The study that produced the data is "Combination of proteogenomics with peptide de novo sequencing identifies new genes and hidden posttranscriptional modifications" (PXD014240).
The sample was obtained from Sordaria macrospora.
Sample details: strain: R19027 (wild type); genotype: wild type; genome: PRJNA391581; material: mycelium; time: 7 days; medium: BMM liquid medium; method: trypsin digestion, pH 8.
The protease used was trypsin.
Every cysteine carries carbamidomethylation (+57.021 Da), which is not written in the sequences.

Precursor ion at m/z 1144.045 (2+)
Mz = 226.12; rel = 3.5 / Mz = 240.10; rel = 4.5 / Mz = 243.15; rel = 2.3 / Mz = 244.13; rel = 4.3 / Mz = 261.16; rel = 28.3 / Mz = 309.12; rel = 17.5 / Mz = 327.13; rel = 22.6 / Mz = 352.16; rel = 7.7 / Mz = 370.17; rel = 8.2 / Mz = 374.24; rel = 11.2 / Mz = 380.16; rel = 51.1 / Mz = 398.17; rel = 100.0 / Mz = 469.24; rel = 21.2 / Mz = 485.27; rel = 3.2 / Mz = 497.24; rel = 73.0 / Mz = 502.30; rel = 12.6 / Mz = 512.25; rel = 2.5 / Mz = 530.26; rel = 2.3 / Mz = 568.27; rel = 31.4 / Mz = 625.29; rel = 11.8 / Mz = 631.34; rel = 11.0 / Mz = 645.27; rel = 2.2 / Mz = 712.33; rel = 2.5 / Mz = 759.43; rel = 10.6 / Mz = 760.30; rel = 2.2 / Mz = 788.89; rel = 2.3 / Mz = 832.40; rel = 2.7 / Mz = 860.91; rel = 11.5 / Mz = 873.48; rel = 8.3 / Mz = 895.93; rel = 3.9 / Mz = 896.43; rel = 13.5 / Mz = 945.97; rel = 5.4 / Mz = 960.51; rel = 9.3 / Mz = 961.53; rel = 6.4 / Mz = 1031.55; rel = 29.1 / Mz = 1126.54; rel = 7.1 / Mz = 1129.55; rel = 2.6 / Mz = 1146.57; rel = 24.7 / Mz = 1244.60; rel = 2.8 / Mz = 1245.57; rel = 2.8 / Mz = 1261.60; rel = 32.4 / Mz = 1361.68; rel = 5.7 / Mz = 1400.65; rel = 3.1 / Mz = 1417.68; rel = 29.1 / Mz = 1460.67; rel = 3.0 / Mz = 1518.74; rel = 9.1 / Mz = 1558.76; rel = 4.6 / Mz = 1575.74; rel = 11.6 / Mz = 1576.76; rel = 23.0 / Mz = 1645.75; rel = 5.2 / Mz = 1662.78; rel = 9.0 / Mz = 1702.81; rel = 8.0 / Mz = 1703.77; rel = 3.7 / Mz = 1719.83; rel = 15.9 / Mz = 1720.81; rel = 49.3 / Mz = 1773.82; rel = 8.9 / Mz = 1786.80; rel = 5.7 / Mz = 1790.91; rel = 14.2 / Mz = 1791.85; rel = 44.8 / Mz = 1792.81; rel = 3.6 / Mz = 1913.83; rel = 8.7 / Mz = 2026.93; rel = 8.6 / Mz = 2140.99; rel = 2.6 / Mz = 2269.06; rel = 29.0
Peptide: (pyro)-QQSAVAGSGTGVDDASNKEQINK (confidence 0.99)
Mods: cyclisation to pyroglutamate on the N-terminus | Explained intensity: 72% | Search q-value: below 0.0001 | Organism: Sordaria macrospora | Neutral mass: 2286.075 Da
Fragment assignments:
Mz = 226.12; rel = 3.5; ann = unassigned / Mz = 240.10; rel = 4.5; ann = b2 / Mz = 243.15; rel = 2.3; ann = unassigned / Mz = 244.13; rel = 4.3; ann = y2-NH3 / Mz = 261.16; rel = 28.3; ann = y2 / Mz = 309.12; rel = 17.5; ann = b3-H2O / Mz = 327.13; rel = 22.6; ann = b3 / Mz = 352.16; rel = 7.7; ann = unassigned / Mz = 370.17; rel = 8.2; ann = a4 / Mz = 374.24; rel = 11.2; ann = y3 / Mz = 380.16; rel = 51.1; ann = b4-H2O / Mz = 398.17; rel = 100.0; ann = b4 / Mz = 469.24; rel = 21.2; ann = a5 / Mz = 485.27; rel = 3.2; ann = y4-NH3 / Mz = 497.24; rel = 73.0; ann = b5 / Mz = 502.30; rel = 12.6; ann = y4 / Mz = 512.25; rel = 2.5; ann = unassigned / Mz = 530.26; rel = 2.3; ann = unassigned / Mz = 568.27; rel = 31.4; ann = b6 / Mz = 625.29; rel = 11.8; ann = b7 / Mz = 631.34; rel = 11.0; ann = y5 / Mz = 645.27; rel = 2.2; ann = unassigned / Mz = 712.33; rel = 2.5; ann = b8 / Mz = 759.43; rel = 10.6; ann = y6 / Mz = 760.30; rel = 2.2; ann = unassigned / Mz = 788.89; rel = 2.3; ann = unassigned / Mz = 832.40; rel = 2.7; ann = unassigned / Mz = 860.91; rel = 11.5; ann = unassigned / Mz = 873.48; rel = 8.3; ann = y7 / Mz = 895.93; rel = 3.9; ann = y18(2+) / Mz = 896.43; rel = 13.5; ann = unassigned / Mz = 945.97; rel = 5.4; ann = unassigned / Mz = 960.51; rel = 9.3; ann = y8 / Mz = 961.53; rel = 6.4; ann = unassigned / Mz = 1031.55; rel = 29.1; ann = y9 / Mz = 1126.54; rel = 7.1; ann = unassigned / Mz = 1129.55; rel = 2.6; ann = y10-NH3 / Mz = 1146.57; rel = 24.7; ann = y10 / Mz = 1244.60; rel = 2.8; ann = unassigned / Mz = 1245.57; rel = 2.8; ann = unassigned / Mz = 1261.60; rel = 32.4; ann = y11 / Mz = 1361.68; rel = 5.7; ann = unassigned / Mz = 1400.65; rel = 3.1; ann = y13-NH3 / Mz = 1417.68; rel = 29.1; ann = y13 / Mz = 1460.67; rel = 3.0; ann = unassigned / Mz = 1518.74; rel = 9.1; ann = y14 / Mz = 1558.76; rel = 4.6; ann = y15-NH3 / Mz = 1575.74; rel = 11.6; ann = y15 / Mz = 1576.76; rel = 23.0; ann = unassigned / Mz = 1645.75; rel = 5.2; ann = y16-NH3 / Mz = 1662.78; rel = 9.0; ann = y16 / Mz = 1702.81; rel = 8.0; ann = y17-NH3 / Mz = 1703.77; rel = 3.7; ann = unassigned / Mz = 1719.83; rel = 15.9; ann = y17 / Mz = 1720.81; rel = 49.3; ann = unassigned / Mz = 1773.82; rel = 8.9; ann = y18-NH3 / Mz = 1786.80; rel = 5.7; ann = unassigned / Mz = 1790.91; rel = 14.2; ann = unassigned / Mz = 1791.85; rel = 44.8; ann = unassigned / Mz = 1792.81; rel = 3.6; ann = unassigned / Mz = 1913.83; rel = 8.7; ann = b20 / Mz = 2026.93; rel = 8.6; ann = b21 / Mz = 2140.99; rel = 2.6; ann = b22 / Mz = 2269.06; rel = 29.0; ann = unassigned